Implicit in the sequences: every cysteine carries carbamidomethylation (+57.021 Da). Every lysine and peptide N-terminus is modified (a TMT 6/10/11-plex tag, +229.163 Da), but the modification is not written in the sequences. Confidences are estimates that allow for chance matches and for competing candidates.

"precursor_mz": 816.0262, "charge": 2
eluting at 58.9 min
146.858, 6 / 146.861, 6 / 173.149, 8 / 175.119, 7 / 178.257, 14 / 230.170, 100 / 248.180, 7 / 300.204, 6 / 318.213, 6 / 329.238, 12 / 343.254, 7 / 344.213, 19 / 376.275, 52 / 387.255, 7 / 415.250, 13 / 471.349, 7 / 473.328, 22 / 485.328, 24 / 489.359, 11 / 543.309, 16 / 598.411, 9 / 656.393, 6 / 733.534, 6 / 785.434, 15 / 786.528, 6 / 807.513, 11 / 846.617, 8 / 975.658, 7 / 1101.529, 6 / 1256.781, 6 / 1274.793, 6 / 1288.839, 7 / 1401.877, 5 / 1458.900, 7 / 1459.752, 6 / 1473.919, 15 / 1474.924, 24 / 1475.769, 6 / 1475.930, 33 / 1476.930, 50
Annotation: 376.275 y1 +K, 733.534 y2 +K, 846.617 y3 +L, 975.658 y4 +E, 344.213 b1 +N, 415.250 b2 +A, 543.309 b3 +Q, 656.393 b4 +L, 785.434 b5 +E, 387.255 a2, 807.513 precursor-17(2+), 230.170 tag ion
Potential peptides: {"NAQLELKK": "99%"}
PTMs: only the fixed ones | Molecular formula: C65[13C]12H134N15[15N]3O19 | Calculated mass: 1630.0386 Da | Precursor error: -0.5 ppm | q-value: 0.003 | Order not shown by the fragments: none

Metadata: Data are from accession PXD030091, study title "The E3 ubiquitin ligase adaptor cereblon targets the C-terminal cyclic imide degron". Species in the dataset: Homo sapiens and Bos taurus. Protein cleavage by trypsin. MS instrument: Orbitrap Fusion Lumos | fragmentation: HCD.